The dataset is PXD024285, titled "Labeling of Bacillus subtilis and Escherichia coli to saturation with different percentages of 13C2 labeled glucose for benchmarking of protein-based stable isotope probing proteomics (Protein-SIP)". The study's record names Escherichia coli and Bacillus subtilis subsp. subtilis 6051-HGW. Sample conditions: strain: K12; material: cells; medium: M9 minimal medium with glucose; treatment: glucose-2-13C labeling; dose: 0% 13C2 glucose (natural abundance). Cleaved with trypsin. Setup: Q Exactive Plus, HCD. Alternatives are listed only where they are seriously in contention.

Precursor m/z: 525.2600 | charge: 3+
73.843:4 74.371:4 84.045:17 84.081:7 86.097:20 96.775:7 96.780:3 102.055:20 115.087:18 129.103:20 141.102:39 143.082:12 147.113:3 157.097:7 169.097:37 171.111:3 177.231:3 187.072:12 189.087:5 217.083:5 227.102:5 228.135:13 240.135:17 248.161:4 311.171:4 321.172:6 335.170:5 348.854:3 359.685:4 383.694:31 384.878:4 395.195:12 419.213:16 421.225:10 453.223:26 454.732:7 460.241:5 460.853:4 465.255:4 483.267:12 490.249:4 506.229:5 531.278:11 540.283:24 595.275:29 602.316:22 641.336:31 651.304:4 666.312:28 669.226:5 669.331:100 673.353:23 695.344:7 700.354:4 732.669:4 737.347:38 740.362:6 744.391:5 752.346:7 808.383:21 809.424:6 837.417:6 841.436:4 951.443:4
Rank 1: GRAPTGEPAAAAEM[Oxidation]TK
Assignment confidence: very high, 99%
Mods: oxidation on M14 | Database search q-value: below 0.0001 | Taxon: Escherichia coli | Measured neutral mass: 1572.758 Da
Peaks accounted for: {"84.045": "imm. E-H2O", "84.081": "imm. K-NH3", "102.055": "imm. E", "115.087": "int AA-CO", "129.103": "y1-H2O", "141.102": "int AP-CO", "143.082": "int AA", "147.113": "y1", "169.097": "int AP", "187.072": "int GE", "227.102": "int EP", "240.135": "int PAA", "248.161": "y2", "311.171": "int PAAA", "335.170": "b7++", "383.694": "b8++", "395.195": "y3", "419.213": "b9++", "421.225": "y9-CH4SO++", "453.223": "y9++", "454.732": "b10++", "460.241": "y4-CH4SO", "465.255": "b5-H2O", "483.267": "b5", "490.249": "b11++", "506.229": "y4-H2O", "531.278": "y5-CH4SO", "540.283": "b6", "595.275": "y5", "602.316": "y6-CH4SO", "641.336": "a7", "666.312": "y6", "669.331": "b7", "673.353": "y7-CH4SO", "737.347": "y7", "744.391": "y8-CH4SO", "808.383": "y8", "809.424": "a9", "837.417": "b9", "841.436": "y9-CH4SO"}
Probably co-isolated: VGAATEVEM[Oxidation]K, charge 2, m/z 525.76; its peaks: b2 157.097, b3 228.135, y5 651.304, y6 752.346, y9 951.443